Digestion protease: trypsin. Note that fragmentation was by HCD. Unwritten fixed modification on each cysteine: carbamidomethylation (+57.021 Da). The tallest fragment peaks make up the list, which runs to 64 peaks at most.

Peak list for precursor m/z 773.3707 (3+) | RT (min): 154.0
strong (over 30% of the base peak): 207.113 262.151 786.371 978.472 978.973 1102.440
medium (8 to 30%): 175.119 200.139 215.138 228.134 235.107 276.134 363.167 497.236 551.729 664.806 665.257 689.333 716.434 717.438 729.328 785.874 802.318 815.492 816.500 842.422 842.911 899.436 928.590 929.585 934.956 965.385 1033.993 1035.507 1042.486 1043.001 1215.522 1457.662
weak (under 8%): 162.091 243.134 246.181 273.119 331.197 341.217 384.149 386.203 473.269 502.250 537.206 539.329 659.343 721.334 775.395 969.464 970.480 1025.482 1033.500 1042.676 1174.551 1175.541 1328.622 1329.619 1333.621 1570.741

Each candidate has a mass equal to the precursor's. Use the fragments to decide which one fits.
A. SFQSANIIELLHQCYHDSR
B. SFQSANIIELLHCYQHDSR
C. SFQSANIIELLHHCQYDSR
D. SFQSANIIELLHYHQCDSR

D, peptide SFQSANIIELLHYHQCDSR. In terms of matched b and y ions, the counts are 19 for A, 19 for B, 19 for C and 22 for D.

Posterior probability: 0.99
Assignments: a2 (207.113), y16++ isotope (978.973), y2 (262.151), y16++ (978.472), y8 (1102.440), y12++ isotope (786.371), y7 (965.385), y17-NH3++ (1033.993), y12++ (785.874), y6 (802.318), y14++ (899.436), b2 (235.107), y15++ (934.956), y9 (1215.522), y17++ (1042.486), y11++ (729.328), y11 (1457.662), y13++ (842.422), y5 (665.257), y8++ (551.729), internal-NI-CO (200.139), y1 (175.119), internal-NI (228.134), internal-FQ (276.134), y10++ (664.806), internal-IE-CO (215.138), b3 (363.167), y10 isotope (1329.619), internal-SANI (386.203), y10 (1328.622), y4 (537.206), y12 (1570.741), internal-SAN (273.119), internal-NII (341.217), internal-IE (243.134), y16-H2O++ (969.464), y17-H2O++ (1033.500)